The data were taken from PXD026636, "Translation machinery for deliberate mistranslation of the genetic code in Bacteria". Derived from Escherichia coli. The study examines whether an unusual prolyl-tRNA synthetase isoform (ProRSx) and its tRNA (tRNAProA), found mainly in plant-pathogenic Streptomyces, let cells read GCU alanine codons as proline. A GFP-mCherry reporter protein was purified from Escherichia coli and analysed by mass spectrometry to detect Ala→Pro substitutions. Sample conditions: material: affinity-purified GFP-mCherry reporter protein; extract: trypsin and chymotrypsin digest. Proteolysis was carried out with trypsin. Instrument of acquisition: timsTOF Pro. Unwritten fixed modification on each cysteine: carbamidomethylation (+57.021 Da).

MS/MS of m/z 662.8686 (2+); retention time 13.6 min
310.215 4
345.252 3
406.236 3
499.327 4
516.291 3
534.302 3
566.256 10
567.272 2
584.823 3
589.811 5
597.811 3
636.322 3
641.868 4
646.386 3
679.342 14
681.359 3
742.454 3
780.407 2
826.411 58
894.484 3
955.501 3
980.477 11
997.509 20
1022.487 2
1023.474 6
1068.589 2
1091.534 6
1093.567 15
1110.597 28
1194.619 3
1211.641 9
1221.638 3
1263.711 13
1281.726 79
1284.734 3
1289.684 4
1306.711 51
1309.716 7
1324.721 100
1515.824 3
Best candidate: LTLK[+43.0058]FICTTGK
Confidence in the match: 90%
Elemental formula: C59H101N15O17S
Calculated mass: 1323.7221 Da
Precursor error: +0.4 ppm
Cleavages seen: 8 of 10
Protein: Green fluorescent protein (GFP, P42212)
Protein positions: 42-52
Order not fixed by the main ion series: T8-G10
Marked peaks:
310.215 4 b3-H2O
345.252 3 unknown
406.236 3 y4
499.327 4 b4
516.291 3 unknown
534.302 3 unknown
566.256 10 y5
567.272 2 unknown
584.823 3 unknown
589.811 5 b10²⁺
597.811 3 y10-NH3²⁺
636.322 3 unknown
641.868 4 unknown
646.386 3 b5
679.342 14 y6
681.359 3 unknown
742.454 3 b6-NH3
780.407 2 unknown
826.411 58 y7
894.484 3 unknown
955.501 3 unknown
980.477 11 y8-NH3
997.509 20 y8
1022.487 2 unknown
1023.474 6 unknown
1068.589 2 unknown
1091.534 6 unknown
1093.567 15 y9-NH3
1110.597 28 y9
1194.619 3 y10-NH3
1211.641 9 y10
1221.638 3 unknown
1263.711 13 unknown
1281.726 79 unknown
1284.734 3 unknown
1289.684 4 unknown
1306.711 51 unknown
1309.716 7 unknown
1324.721 100 prec
1515.824 3 unknown